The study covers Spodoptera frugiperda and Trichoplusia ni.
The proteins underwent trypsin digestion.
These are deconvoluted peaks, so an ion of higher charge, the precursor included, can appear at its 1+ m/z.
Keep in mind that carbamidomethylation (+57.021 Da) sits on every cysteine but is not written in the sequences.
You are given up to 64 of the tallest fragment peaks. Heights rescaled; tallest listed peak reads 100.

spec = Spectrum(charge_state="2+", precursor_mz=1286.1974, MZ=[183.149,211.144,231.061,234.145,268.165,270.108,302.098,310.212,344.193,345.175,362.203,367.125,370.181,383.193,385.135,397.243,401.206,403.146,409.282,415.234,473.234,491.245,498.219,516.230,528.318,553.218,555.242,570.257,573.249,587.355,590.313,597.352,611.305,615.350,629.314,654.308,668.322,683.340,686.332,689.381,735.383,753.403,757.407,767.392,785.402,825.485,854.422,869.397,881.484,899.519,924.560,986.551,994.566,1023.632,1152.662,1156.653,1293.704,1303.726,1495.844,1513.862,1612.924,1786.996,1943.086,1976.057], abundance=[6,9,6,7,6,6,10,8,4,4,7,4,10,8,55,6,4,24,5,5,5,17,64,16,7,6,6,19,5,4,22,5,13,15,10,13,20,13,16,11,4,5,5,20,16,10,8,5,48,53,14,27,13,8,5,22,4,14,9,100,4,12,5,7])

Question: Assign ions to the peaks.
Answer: 1513.862 (y14), 498.219 (b5-H2O), 385.135 (b4-H2O), 899.519 (y8), 986.551 (y9), 403.146 (b4), 1156.653 (y11), 590.313 (y5), 668.322 (b7-H2O), 767.392 (b8-H2O), 491.245 (y4), 516.230 (b5), 686.332 (b7), 785.402 (b8), 615.350 (int. PLFGLS), 1303.726 (y12), 611.305 (b6-H2O), 1786.996 (y17), 689.381 (y6), 629.314 (b6), 302.098 (b3), 1495.844 (y14-H2O), 211.144 (int. PL), 854.422 (b9-H2O), 310.212 (int. VPL), 528.318 (int. PLFGL), 234.145 (y2), 362.203 (y3), 231.061 (b2), 183.149 (int. PL-CO), 397.243 (int. SVPL), 1943.086 (y19), 473.234 (y4-H2O), 415.234 (int. PLFG), 409.282 (int. PLVV), 757.407 (a8), 345.175 (y3-NH3), 401.206 (int. DATI), 1612.924 (y15), 344.193 (y3-H2O)

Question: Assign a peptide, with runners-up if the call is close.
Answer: DDATILGVSSVPLFGLSPLVVEQSK
Confidence: 0.99

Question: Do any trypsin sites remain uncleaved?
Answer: None present.